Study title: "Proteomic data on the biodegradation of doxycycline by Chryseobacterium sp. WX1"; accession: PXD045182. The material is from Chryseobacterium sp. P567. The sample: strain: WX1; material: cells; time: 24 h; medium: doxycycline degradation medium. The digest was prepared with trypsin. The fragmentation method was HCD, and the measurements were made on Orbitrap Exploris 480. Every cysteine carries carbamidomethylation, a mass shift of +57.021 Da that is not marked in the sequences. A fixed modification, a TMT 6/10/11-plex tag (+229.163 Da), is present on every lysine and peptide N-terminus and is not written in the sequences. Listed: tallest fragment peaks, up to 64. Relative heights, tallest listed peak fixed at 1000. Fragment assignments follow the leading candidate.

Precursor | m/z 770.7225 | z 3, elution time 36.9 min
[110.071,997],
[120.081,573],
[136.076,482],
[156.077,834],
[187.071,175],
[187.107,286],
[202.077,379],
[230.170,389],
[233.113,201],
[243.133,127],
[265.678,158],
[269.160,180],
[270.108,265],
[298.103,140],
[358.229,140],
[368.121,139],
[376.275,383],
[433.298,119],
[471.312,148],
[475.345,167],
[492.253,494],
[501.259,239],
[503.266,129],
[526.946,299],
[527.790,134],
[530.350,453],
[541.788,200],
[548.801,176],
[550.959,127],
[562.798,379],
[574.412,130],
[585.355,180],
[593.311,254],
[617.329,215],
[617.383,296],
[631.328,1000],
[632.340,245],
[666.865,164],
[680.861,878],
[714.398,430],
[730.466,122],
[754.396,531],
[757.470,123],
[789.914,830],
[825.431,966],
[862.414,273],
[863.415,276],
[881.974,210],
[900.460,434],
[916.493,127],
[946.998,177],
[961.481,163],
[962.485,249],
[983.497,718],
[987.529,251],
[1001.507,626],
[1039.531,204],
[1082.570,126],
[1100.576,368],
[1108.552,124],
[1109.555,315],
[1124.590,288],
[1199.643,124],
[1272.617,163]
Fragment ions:
y2 +VD: 233.113
b4: 632.340
b7 +VAN: 916.493
b8 +A: 987.529
b9 +H: 1124.590
b9++: 562.798
b10++ +H: 631.328
b11++ +V: 680.861
b12++ +F: 754.396
b13++ +A: 789.914
b14++ +A: 825.431
b15++ +L: 881.974
b18++ +EAD: 1039.531
immonium H: 110.071
immonium F: 120.081
tag ion: 230.170
Proposed peptide: TATEVANAHHVFAALEADVD
Conf.: 99%
Error: -1.5 ppm
Backbone bonds with an ion: 11 of 19
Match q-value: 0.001
Measured neutral mass: 2309.146 Da
Specificity: one end was not made by the enzyme